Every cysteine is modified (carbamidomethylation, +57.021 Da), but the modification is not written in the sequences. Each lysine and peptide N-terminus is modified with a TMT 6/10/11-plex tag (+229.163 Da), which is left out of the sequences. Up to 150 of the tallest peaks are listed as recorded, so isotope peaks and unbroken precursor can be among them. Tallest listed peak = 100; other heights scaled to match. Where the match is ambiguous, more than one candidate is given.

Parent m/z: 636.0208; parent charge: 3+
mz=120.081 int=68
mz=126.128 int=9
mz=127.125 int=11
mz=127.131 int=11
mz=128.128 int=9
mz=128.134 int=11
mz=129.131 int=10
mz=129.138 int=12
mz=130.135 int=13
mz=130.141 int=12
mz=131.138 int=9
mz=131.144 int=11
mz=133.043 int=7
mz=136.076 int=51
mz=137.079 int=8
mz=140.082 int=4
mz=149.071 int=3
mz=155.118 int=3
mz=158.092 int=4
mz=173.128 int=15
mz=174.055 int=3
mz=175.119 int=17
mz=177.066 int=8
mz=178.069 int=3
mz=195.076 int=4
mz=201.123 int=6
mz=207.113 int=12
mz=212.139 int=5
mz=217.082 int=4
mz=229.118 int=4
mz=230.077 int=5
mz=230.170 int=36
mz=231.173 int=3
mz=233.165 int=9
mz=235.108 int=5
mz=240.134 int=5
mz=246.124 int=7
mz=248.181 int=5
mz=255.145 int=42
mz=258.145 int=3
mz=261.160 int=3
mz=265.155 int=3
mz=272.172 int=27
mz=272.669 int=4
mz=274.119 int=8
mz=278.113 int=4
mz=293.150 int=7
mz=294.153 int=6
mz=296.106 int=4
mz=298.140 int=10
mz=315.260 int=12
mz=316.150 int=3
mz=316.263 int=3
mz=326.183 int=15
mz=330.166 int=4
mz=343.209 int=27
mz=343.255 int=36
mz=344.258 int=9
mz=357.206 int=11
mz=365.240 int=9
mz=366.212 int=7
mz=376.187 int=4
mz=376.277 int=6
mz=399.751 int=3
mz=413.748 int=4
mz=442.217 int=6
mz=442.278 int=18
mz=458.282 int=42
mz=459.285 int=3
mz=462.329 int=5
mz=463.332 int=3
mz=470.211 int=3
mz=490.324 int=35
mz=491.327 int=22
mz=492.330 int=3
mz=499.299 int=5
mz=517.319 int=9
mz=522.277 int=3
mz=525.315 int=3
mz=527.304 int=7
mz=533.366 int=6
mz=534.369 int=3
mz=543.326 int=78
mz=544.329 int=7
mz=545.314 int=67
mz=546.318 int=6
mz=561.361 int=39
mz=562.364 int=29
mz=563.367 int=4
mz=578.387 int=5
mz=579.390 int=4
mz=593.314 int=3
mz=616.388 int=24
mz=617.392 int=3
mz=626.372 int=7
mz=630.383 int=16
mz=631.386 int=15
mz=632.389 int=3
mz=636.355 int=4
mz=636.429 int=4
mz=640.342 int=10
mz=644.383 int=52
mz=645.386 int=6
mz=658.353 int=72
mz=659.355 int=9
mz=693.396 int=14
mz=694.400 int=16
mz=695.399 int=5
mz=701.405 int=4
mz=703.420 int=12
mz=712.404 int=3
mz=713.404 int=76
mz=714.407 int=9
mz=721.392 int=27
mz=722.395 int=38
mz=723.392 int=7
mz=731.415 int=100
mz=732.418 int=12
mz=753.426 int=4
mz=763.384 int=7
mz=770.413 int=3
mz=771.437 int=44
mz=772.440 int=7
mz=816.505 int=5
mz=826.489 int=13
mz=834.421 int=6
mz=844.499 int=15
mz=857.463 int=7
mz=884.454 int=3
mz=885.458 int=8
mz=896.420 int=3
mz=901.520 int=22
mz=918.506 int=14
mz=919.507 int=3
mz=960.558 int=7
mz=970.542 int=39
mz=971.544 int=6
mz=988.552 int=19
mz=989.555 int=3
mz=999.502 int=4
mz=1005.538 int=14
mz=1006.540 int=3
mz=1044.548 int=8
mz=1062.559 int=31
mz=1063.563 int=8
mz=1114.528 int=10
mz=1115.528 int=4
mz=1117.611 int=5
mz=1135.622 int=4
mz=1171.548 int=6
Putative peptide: LDSVSIGSFLDTVAPR
Confidence: 99%
Modified residues: only the fixed ones
Calculated monoisotopic mass: 1905.0410 Da
Precursor error: -0.2 ppm
Backbone bonds with an ion: 15 of 15
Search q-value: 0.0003
Organism: Rattus norvegicus
Precursor neutral mass: 1905.041 Da
Assigned peaks: 731.415 -> b5; 543.326 -> y5; 713.404 -> b5-H2O; 658.353 -> y6; 120.081 -> immonium F; 545.314 -> b3; 644.383 -> b4; 771.437 -> y7; 458.282 -> b2; 255.145 -> y2-NH3; 970.542 -> b8-H2O; 230.170 -> whole tag; 343.255 -> b1; 1062.559 -> y10; 343.209 -> y3; 272.172 -> y2; 616.388 -> a4; 901.520 -> b7; 988.552 -> b8; 442.278 -> y4; 175.119 -> y1; 173.128 -> internal SI-CO; 844.499 -> b6; 326.183 -> y3-NH3; 918.506 -> y8; 1005.538 -> y9; 130.135 -> reporter; 826.489 -> b6-H2O; 129.138 -> reporter; 130.141 -> reporter; 207.113 -> internal SF-CO; 315.260 -> a1; 703.420 -> a5; 732.418 -> b5 13C; 131.144 -> reporter; 128.134 -> reporter; 127.131 -> reporter; 127.125 -> reporter; 640.342 -> y6-H2O; 129.131 -> reporter; 298.140 -> internal DTV-H2O; 714.407 -> b5-H2O 13C; 128.128 -> reporter; 659.355 -> y6 13C; 517.319 -> a3; 126.128 -> reporter; 233.165 -> internal FL-CO; 344.258 -> b1 13C; 131.138 -> reporter; 1044.548 -> y10-H2O; 1063.563 -> y10 13C; 527.304 -> b3-H2O; 544.329 -> y5 13C; 772.440 -> y7 13C; 960.558 -> a8; 626.372 -> b4-H2O; 971.544 -> b8-H2O 13C; 201.123 -> internal SI; 546.318 -> b3 13C; 645.386 -> b4 13C; 816.505 -> a6; 240.134 -> internal SIG-H2O; 1117.611 -> b9-H2O; 235.108 -> internal SF; 753.426 -> y7-H2O; 158.092 -> y1-NH3; 376.187 -> internal FLD; 330.166 -> internal LDT; 217.082 -> internal DT; 229.118 -> internal LD; 1135.622 -> b9; 919.507 -> y8 13C; 261.160 -> internal FL; 459.285 -> b2 13C; 316.263 -> a1 13C; 989.555 -> b8 13C; 258.145 -> internal SIG; 1006.540 -> y9 13C; 231.173 -> whole tag 13C; 525.315 -> y5-H2O; 617.392 -> a4 13C; 316.150 -> internal DTV

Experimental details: Sampled organism(s): Rattus norvegicus. Experimental condition: material: whole brain. Protease for the digest: trypsin. Precursors were fragmented using HCD; instrument: Orbitrap Fusion.